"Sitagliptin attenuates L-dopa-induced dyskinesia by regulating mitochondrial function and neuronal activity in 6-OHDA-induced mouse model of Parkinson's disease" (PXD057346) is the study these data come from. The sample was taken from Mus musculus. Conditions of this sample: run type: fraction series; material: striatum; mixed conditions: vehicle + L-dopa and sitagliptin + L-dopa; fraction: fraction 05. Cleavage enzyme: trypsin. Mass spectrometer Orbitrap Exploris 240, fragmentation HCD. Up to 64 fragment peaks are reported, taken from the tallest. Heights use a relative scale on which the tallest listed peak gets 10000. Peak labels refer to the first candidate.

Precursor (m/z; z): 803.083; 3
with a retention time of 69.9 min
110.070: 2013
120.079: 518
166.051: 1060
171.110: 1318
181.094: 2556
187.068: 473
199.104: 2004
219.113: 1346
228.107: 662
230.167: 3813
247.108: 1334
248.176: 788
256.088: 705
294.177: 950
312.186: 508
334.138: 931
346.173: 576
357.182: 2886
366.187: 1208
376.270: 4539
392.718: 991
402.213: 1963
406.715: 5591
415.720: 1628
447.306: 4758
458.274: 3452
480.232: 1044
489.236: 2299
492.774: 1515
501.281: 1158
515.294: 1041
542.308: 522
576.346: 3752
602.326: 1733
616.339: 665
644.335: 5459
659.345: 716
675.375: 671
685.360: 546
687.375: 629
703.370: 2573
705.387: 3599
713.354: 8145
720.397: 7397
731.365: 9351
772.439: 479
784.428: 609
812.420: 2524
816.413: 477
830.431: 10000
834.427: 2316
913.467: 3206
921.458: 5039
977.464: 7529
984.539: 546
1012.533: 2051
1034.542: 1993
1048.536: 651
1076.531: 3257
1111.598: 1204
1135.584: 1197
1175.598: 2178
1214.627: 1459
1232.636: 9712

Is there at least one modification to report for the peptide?
Yes. To be listed: a TMT 6/10/11-plex tag on the N-terminus, succinylation on K1, oxidation on M6 and a TMT 6/10/11-plex tag on K17.

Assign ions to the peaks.
171.110 = PT-CO internal; 181.094 = PT-H2O internal; 187.068 = GE internal; 199.104 = PT internal; 219.113 = VM[+15.9949]-CO internal; 230.167 = cleaved tag; 247.108 = VM[+15.9949] internal; 294.177 = PTL-H2O internal; 312.186 = PTL internal; 334.138 = SVM[+15.9949] internal; 346.173 = VM[+15.9949]V internal; 357.182 = b4-H2O++; 366.187 = b4++; 376.270 = y1; 406.715 = b5-H2O++; 415.720 = b5++; 447.306 = y2; 458.274 = b1; 480.232 = b6-H2O++; 489.236 = b6++; 515.294 = b2; 576.346 = y3; 616.339 = a3; 644.335 = b3; 687.375 = y4-H2O; 703.370 = a4; 705.387 = y4; 713.354 = b4-H2O; 731.365 = b4; 812.420 = b5-H2O; 816.413 = y5-H2O; 830.431 = b5; 834.427 = y5; 913.467 = b6-CH4SO; 921.458 = y6; 977.464 = b6; 1012.533 = b7-CH4SO; 1034.542 = y7; 1048.536 = a7; 1076.531 = b7; 1111.598 = b8-CH4SO; 1135.584 = y8; 1175.598 = b8; 1214.627 = y9-H2O; 1232.636 = y9

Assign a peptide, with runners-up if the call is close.
#1 [+229.1629]-K[+100.0160]GESVM[+15.9949]VVPTLSEEEAK[+229.1629] [0.90]

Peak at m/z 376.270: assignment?
m/z 376.270 is labelled y1, which refers to the last residue (K), charge 1+.

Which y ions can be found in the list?
y1, y2, y3, y4, y5, y6, y7, y8 and y9.

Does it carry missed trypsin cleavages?
Missed cleavages: none.

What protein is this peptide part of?
Peroxiredoxin-6 (Prdx6, O08709), residues 183 to 199.